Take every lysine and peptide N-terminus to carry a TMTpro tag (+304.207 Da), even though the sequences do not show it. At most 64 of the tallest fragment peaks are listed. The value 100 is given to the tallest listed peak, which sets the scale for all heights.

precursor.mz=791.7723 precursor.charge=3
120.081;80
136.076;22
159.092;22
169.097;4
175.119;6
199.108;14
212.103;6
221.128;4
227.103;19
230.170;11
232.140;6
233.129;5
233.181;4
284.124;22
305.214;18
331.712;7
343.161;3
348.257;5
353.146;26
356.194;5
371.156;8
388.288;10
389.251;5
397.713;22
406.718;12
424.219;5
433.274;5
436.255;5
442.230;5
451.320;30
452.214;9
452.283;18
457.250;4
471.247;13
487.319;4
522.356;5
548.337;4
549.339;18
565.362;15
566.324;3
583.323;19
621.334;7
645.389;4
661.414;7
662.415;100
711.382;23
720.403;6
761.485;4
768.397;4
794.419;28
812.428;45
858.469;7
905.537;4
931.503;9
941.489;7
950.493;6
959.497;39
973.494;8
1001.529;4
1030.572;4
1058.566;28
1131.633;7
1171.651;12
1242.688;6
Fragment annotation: {"451.320": "y1", "565.362": "y2", "662.415": "y3", "331.712": "y3^2+", "761.485": "y4", "905.537": "y6", "1131.633": "y8", "566.324": "y8^2+", "452.283": "b1", "583.323": "b2", "711.382": "b3", "812.428": "b4", "959.497": "b5", "1058.566": "b6", "1171.651": "b7", "1242.688": "b8", "548.337": "y2-NH3", "645.389": "y3-NH3", "794.419": "b4-H2O", "941.489": "b5-H2O", "931.503": "a5", "1030.572": "a6", "169.097": "int(AP)", "199.108": "int(PE-CO)", "212.103": "int(PN)", "227.103": "int(PE)", "284.124": "int(PEG)", "371.156": "int(PEGS)", "120.081": "Imm-F", "305.214": "tag ion"}
Rank 1: FMQTFVLAPEGSVPNK [secure, 99%]
Formula: C97[13C]14H175N21[15N]4O29S | Precursor error: -4.6 ppm | Explained intensity: 67% | Cleavages seen: 13 of 15 | Protein: Ras GTPase-activating protein-binding protein 2 (G3BP2, Q9UN86) | Protein positions: 108-123 | Species: Homo sapiens | Residues whose order the peaks leave open: P9-E10, G11-S12

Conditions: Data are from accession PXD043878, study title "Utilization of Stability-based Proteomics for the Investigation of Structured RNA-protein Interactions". Material from Homo sapiens was analysed. Recorded for this sample: strain: LNCaP; material: nuclear lysate. Digestion was done with trypsin. Measured on Orbitrap Exploris 480 (HCD).